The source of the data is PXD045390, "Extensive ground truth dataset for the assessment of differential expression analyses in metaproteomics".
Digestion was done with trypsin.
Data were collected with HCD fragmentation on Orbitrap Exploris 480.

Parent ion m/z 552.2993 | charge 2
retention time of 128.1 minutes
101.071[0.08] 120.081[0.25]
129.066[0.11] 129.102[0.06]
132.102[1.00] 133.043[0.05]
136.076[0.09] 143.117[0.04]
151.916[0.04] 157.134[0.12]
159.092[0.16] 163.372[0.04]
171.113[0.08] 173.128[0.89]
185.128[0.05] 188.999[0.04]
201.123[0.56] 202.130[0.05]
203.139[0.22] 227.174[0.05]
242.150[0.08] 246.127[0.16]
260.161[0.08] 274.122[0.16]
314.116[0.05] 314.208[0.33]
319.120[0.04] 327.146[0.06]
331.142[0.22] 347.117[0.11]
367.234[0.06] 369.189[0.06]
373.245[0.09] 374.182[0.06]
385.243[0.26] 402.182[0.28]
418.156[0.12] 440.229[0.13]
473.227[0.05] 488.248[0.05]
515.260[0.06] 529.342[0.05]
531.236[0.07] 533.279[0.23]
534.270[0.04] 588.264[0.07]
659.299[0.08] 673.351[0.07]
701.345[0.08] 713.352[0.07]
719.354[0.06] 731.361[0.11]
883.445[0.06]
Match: SILAWC[Carbamidomethyl]LGAI
Confidence: almost certain
Chemical formula: C51H82N12O13S
Calculated mass: 1102.5845 Da
Intensity explained: 79%
Bonds covered: 8 of 9
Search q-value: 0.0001
Neutral mass: 1102.584 Da
Residues the ladder does not order: S1-I2
Interpreted peaks: 132.102: y1 | 173.128: a2 | 201.123: b2 | 314.208: b3 | 402.182: C[Carbamidomethyl]LGA internal | 385.243: b4 | 533.279: y5 | 203.139: y2 | 331.142: C[Carbamidomethyl]LG internal | 246.127: C[Carbamidomethyl]L-CO internal | 159.092: imm(W) | 274.122: C[Carbamidomethyl]L internal | 418.156: AWC[Carbamidomethyl] internal | 347.117: WC[Carbamidomethyl] internal | 731.361: b6 | 129.066: GA internal | 373.245: y4 | 260.161: y3 | 101.071: GA-CO internal | 242.150: y3-H2O | 171.113: LG internal | 713.352: b6-H2O | 531.236: LAWC[Carbamidomethyl] internal | 883.445: b8-H2O | 719.354: y6 | 367.234: b4-H2O | 185.128: y2-H2O | 227.174: IL internal | 133.043: imm(C(cam)) | 319.120: WC[Carbamidomethyl]-CO internal | 143.117: LG-CO internal